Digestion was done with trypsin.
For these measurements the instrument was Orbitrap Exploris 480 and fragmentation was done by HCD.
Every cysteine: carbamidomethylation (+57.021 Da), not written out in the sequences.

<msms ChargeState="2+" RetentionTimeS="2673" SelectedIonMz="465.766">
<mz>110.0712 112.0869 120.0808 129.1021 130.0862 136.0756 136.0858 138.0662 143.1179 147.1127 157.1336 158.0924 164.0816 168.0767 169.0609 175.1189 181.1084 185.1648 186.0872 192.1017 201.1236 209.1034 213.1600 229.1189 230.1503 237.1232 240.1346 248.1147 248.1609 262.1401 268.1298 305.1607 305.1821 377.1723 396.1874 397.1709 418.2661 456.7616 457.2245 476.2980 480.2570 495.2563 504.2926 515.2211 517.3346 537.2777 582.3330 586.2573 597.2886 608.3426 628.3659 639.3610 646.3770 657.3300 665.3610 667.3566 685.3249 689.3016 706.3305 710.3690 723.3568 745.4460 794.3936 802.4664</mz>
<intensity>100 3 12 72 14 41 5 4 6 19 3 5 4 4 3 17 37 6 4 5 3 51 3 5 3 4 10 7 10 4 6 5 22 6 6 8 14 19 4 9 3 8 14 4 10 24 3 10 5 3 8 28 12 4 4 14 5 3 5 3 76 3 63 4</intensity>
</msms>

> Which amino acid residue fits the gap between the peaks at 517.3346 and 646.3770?
Observed 129.0424, residue mass 129.0426, matched to glutamate (E).

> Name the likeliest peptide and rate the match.
1) QGVEVIGTK [high, 99%]

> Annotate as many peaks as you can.
129.1021 y_1-H2O | 130.0862 y_1-NH3 | 147.1127 y_1 | 158.0924 a_2 | 168.0767 b_2-H2O | 169.0609 b_2-NH3 | 186.0872 b_2 | 201.1236 y_4-NH3++ | 230.1503 y_2-H2O | 248.1609 y_2 | 268.1298 b_3-NH3 | 305.1821 y_3 | 396.1874 b_4-H2O | 397.1709 b_4-NH3 | 418.2661 y_4 | 456.7616 prec-H2O++ | 495.2563 b_5-H2O | 517.3346 y_5 | 608.3426 b_6-H2O | 628.3659 y_6-H2O | 646.3770 y_6 | 665.3610 b_7-H2O | 745.4460 y_7 | 802.4664 y_8
Probable second peptide in the scan: NRDEAVLAYDTK (3+), giving 515.2211 b_4 | 586.2573 b_5 | 597.2886 y_5 | 685.3249 b_6 | 710.3690 y_6